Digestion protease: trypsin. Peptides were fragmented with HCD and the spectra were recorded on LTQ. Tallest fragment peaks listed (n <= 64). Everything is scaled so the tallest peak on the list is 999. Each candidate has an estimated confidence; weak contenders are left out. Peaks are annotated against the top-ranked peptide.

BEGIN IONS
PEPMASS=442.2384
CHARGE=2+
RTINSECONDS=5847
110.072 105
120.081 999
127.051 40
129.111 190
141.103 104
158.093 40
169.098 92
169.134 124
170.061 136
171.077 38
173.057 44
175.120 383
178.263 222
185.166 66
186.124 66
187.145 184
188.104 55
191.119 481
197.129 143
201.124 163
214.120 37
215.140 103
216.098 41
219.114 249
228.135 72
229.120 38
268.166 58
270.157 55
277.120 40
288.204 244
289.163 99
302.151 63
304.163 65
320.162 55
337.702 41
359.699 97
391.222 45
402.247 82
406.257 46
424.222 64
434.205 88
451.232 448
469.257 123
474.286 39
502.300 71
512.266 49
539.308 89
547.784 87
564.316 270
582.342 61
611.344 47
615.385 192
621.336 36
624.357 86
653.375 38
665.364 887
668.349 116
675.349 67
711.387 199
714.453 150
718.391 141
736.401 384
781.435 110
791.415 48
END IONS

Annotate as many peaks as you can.
F immonium = 120.081, y1-17 = 158.093, y1 = 175.120, internal TL-28 = 187.145, a2 = 191.119, internal TL-18 = 197.129, internal TL = 215.140, b2 = 219.114, internal FE = 277.120, b3-18 = 302.151, y2 = 304.163, b3 = 320.162, y6-18(2+) = 359.699, y3-17 = 434.205, y3 = 451.232, y4 = 564.316, y5 = 665.364, y6-18 = 718.391, y6 = 736.401

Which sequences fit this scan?
FATLFER (confidence 99%)